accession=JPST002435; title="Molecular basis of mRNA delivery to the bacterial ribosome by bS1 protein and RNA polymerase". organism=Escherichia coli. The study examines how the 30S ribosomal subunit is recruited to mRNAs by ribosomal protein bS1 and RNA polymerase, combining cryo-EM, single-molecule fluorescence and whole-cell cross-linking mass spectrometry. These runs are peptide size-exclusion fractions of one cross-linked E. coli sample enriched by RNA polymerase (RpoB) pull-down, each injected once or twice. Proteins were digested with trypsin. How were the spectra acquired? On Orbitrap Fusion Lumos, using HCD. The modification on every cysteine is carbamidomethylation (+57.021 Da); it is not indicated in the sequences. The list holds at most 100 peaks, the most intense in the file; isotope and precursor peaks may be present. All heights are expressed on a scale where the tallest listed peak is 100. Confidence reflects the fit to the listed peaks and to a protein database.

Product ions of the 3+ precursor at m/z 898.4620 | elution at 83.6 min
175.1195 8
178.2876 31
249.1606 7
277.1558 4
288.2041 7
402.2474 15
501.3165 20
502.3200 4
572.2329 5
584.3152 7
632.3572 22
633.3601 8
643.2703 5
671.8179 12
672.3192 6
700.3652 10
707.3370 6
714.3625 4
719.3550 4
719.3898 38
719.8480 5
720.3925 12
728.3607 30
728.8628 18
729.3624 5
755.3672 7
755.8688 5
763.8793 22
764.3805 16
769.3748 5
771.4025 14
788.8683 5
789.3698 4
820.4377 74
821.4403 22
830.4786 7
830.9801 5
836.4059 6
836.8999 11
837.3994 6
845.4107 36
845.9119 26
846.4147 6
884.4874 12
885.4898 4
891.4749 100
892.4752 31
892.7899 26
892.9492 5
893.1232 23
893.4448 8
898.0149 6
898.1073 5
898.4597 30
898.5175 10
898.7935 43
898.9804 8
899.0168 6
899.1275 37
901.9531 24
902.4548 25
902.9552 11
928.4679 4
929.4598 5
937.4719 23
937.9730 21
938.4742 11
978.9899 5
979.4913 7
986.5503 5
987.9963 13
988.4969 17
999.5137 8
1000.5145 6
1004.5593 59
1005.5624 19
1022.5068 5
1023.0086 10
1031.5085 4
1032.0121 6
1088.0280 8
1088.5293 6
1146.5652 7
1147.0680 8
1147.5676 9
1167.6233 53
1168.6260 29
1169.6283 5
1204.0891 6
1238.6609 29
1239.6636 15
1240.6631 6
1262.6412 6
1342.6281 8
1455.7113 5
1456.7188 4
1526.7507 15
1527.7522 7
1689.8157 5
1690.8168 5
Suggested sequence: KNESQLALDGGDNLAYIATSMVNLR, probability 99%
Chemical formula: C114H189N33O40S | Mass error: +5.6 ppm | Matched intensity: 91% | Bonds covered: 16 of 24 | From protein: Peptide chain release factor 3 (prfC, P0A7I6)
Assigned peaks:
y1: 175.1195
int YI-CO: 249.1606
int YI: 277.1558
y2: 288.2041
y3: 402.2474
y4: 501.3165
y4 M+1: 502.3200
y10++: 584.3152
y5: 632.3572
y5 M+1: 633.3601
b13++: 671.8179
b13++ M+1: 672.3192
b6: 700.3652
b14-H2O++: 719.3550
y6: 719.3898
b14-NH3++: 719.8480
y6 M+1: 720.3925
b14++: 728.3607
b14++ M+1: 728.8628
b14++ M+2: 729.3624
b15-NH3++: 755.3672
b15-NH3++ M+1: 755.8688
b15++: 763.8793
b15++ M+1: 764.3805
b7: 771.4025
y7: 820.4377
y7 M+1: 821.4403
b16-H2O++: 836.4059
b16-NH3++: 836.8999
b16-NH3++ M+1: 837.3994
b16++: 845.4107
b16++ M+1: 845.9119
b16++ M+2: 846.4147
b8: 884.4874
b8 M+1: 885.4898
y8: 891.4749
y8 M+1: 892.4752
parent-NH3+++: 892.7899
b17-H2O++: 892.9492
parent-NH3+++ M+1: 893.1232
b17-NH3++: 893.4448
parent+++: 898.4597
parent+++ M+1: 898.7935
parent+++ M+2: 899.1275
b17++: 901.9531
b17++ M+1: 902.4548
b17++ M+2: 902.9552
b18-H2O++: 928.4679
b18++: 937.4719
b18++ M+1: 937.9730
b18++ M+2: 938.4742
b19-H2O++: 978.9899
b19-NH3++: 979.4913
y9-H2O: 986.5503
b19++: 987.9963
y19-H2O++: 988.4969
b9: 999.5137
b9 M+1: 1000.5145
y9: 1004.5593
y9 M+1: 1005.5624
b20-H2O++: 1022.5068
b20-H2O++ M+1: 1023.0086
b20++: 1031.5085
b20++ M+1: 1032.0121
b21-H2O++: 1088.0280
b21-H2O++ M+1: 1088.5293
b22++: 1146.5652
b22++ M+1: 1147.0680
b22++ M+2: 1147.5676
y10: 1167.6233
y10 M+1: 1168.6260
y10 M+2: 1169.6283
y11: 1238.6609
y11 M+1: 1239.6636
y11 M+2: 1240.6631
b13: 1342.6281
b14: 1455.7113
b14 M+1: 1456.7188
b15: 1526.7507
b15 M+1: 1527.7522
b16: 1689.8157
b16 M+1: 1690.8168